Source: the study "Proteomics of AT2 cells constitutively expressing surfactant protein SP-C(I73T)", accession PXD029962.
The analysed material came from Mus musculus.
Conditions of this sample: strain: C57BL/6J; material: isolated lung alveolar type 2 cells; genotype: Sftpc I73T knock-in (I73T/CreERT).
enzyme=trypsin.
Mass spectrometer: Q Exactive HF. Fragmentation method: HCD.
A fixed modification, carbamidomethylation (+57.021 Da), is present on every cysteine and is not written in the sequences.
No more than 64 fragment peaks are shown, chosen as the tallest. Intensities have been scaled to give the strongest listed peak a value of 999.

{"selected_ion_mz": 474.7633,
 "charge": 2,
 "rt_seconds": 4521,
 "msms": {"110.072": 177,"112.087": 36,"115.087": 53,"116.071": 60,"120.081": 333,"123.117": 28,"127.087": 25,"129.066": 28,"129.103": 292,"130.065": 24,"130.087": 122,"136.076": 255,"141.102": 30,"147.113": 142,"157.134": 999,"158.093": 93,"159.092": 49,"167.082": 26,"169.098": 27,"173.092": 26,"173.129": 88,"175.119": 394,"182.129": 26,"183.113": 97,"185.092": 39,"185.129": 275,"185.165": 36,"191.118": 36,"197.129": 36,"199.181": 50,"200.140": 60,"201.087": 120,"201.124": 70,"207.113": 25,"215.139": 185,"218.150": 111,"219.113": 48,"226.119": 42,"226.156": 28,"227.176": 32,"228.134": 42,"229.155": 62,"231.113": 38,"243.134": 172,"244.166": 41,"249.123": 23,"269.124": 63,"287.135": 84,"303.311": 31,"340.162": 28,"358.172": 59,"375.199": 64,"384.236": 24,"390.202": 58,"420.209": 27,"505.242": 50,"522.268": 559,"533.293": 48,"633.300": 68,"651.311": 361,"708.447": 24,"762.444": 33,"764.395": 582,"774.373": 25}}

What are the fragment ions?
112.087: imm(R-NH3) | 120.081: imm(F) | 157.134: a2 | 158.093: y1-NH3 | 173.092: AE-CO internal | 175.119: y1 | 185.129: b2 | 191.118: FA-CO internal | 199.181: IL-CO internal | 201.087: AE internal | 215.139: LE-CO internal | 219.113: FA internal | 227.176: IL internal | 243.134: LE internal | 287.135: y2-NH3 | 358.172: y3-NH3 | 375.199: y3 | 390.202: LEF internal | 505.242: y4-NH3 | 522.268: y4 | 633.300: y5-H2O | 651.311: y5 | 764.395: y6

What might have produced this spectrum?
1. AILEFAER (99%)

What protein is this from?
Tyrosine-protein phosphatase non-receptor type 9 (Ptpn9, O35239), residues 570 to 577.

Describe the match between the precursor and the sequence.
Against the calculated m/z of 474.7611, the error is +4.7 ppm.

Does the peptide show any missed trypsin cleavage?
No, none.

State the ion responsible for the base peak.
What appears at m/z 157.134 is a2, namely the first 2 residues (AI), charge 1+, minus CO.